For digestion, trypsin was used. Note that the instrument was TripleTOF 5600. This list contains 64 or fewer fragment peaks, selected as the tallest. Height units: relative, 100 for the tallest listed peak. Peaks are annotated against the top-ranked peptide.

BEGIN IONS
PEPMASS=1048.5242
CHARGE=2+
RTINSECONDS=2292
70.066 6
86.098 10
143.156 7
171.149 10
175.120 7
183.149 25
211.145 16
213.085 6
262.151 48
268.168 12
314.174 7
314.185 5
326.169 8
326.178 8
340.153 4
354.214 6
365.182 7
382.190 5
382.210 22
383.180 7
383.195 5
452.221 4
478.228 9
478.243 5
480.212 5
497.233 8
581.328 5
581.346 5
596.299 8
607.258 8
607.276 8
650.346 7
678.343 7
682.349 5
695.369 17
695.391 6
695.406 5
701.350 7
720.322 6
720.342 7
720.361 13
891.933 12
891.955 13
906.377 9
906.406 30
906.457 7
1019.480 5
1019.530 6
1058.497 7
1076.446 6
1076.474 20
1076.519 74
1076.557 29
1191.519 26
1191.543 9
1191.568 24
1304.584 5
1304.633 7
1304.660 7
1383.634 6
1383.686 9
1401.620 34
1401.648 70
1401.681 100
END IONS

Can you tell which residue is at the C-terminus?
Arginine (R)

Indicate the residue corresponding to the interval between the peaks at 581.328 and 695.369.
gap=114.041; residue=asparagine (N); residue mass=114.043

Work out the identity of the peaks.
y1	175.120
y2	262.151
y4	478.228
y5	607.276
y6	720.361
y8	906.406
y10	1076.519
y11	1191.543
y12	1304.633
y13	1401.681
y13 2+	701.350
y17 2+	891.955
b3	314.174
b6	581.328
b7	695.369
y10-H2O	1058.497
y13-H2O	1383.686
b7-NH3	678.343
a2	171.149
internal-PL-CO	183.149
internal-PL	211.145
internal-DP	213.085
internal-PLG	268.168
internal-DPL	326.169
internal-PLGN	382.210
internal-DPLG	383.195
imm(P)	70.066
imm(L/I)	86.098

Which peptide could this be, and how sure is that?
1. VVDPLGNPIDGLGEIETDSR - 0.99

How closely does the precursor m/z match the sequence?
With a calculated m/z of 1048.5289, the error comes to -4.5 ppm.

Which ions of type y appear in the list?
y1, y2, y4, y5, y6, y8, y10, y11, y12, y13 and y17.

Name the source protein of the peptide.
ATP synthase subunit alpha (atpA, A0ABN8UT89), residues 111 to 130.

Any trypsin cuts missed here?
Zero.